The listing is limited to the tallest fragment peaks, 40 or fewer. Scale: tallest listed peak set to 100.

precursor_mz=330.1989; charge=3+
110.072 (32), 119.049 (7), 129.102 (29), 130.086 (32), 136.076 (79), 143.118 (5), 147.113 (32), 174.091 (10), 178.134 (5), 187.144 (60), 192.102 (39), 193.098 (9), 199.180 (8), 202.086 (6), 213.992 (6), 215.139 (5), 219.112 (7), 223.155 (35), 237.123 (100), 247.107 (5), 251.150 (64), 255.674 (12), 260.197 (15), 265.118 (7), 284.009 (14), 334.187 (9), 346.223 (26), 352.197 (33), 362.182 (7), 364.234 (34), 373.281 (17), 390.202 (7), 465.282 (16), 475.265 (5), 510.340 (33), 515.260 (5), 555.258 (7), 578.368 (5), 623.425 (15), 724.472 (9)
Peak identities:
| m/z | ion |
|---|---|
| 147.11 | y1+ +K |
| 260.20 | y2+ +I |
| 373.28 | y3+ +I |
| 187.14 | y3++ |
| 510.34 | y4+ +H |
| 255.67 | y4++ |
| 623.43 | y5+ +L |
| 724.47 | y6+ +T |
| 265.12 | b2+ +TY |
| 129.10 | y1-H2O+ |
| 130.09 | y1-NH3+ |
| 247.11 | b2-H2O+ |
| 237.12 | a2+ |
| 215.14 | internal-TL |
| 223.16 | internal-LH-CO |
| 251.15 | internal-LH |
| 334.19 | internal-TLH-H2O |
| 352.20 | internal-TLH |
| 364.23 | internal-LHI |
| 465.28 | internal-TLHI |
| 515.26 | internal-YTLH |
| 110.07 | immonium H |
| 136.08 | immonium Y |
Best candidate: TYTLHIIK (confidence 99%)
Modified residues: none; Share of listed intensity explained: 80%; Bonds covered: 6 of 7; Taxon: Homo sapiens

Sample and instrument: Source organism: Homo sapiens. Acquired with HCD fragmentation.